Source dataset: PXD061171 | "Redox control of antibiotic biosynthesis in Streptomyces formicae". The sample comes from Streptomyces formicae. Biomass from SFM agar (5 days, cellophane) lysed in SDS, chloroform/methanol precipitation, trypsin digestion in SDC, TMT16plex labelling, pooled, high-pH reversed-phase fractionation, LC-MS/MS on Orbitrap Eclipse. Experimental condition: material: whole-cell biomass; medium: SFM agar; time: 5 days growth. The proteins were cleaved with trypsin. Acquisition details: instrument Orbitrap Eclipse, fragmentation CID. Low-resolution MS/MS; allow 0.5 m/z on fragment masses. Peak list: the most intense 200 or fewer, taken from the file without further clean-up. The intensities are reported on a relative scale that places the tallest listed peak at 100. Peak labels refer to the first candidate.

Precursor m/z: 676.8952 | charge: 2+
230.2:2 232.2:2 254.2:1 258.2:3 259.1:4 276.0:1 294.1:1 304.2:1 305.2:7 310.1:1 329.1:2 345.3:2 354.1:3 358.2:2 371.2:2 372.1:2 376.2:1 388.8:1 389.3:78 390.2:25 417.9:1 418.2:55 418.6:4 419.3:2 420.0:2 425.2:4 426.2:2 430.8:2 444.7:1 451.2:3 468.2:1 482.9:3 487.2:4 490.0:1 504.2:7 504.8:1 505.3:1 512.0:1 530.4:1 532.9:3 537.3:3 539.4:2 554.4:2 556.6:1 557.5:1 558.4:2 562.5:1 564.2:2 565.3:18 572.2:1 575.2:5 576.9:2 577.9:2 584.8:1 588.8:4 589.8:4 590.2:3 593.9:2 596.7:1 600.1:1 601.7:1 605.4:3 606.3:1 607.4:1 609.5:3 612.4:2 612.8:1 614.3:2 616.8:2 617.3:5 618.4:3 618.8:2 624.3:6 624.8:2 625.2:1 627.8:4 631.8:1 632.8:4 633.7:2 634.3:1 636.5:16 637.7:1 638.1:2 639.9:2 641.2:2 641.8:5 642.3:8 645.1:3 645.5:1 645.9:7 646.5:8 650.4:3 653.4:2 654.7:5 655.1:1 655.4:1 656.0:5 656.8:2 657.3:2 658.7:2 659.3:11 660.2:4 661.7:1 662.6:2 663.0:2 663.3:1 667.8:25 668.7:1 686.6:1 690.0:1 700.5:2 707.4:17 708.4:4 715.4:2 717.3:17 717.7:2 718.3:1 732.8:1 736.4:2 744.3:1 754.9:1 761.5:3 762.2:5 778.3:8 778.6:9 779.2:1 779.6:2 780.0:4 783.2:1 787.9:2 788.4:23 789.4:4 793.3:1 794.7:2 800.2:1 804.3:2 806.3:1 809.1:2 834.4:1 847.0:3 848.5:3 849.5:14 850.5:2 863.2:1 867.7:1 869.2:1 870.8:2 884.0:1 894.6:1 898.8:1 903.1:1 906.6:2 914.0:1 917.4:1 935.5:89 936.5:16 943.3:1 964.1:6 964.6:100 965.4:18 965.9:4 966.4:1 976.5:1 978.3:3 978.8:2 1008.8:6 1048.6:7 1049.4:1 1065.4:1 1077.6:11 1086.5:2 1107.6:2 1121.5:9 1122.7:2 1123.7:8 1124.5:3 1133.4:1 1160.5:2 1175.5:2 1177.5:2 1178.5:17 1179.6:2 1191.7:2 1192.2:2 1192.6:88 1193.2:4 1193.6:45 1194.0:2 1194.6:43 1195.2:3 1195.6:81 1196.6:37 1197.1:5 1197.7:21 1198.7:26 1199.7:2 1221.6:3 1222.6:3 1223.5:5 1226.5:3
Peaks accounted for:
389.3,y3+
504.2,y4+
575.2,y5+
717.3,y7+
788.4,y8+
935.5,y9+
418.2,b1+
565.3,b2+
636.5,b3+
707.4,b4+
849.5,b6+
964.6,b7+
1077.6,b8+
1178.5,b9+
259.1,y2-NH3+
487.2,y4-NH3+
537.3,a2+
667.8,p-H2O++
708.4,b4+ M+1
789.4,y8+ M+1
850.5,b6+ M+1
936.5,y9+ M+1
965.4,b7+ M+1
1179.6,b9+ M+1
Peptide: (tmtpro)-LFAAAADLTR, probability 0.99
PTMs: a TMTpro tag on the N-terminus
Molecular formula: C55[13C]7H102N14[15N]2O17
Theoretical neutral mass: 1351.7784 Da
Precursor mass error: -1.9 ppm
Share of listed intensity explained: 41%
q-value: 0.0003
Species: Streptomyces formicae
Residues the ladder does not order: none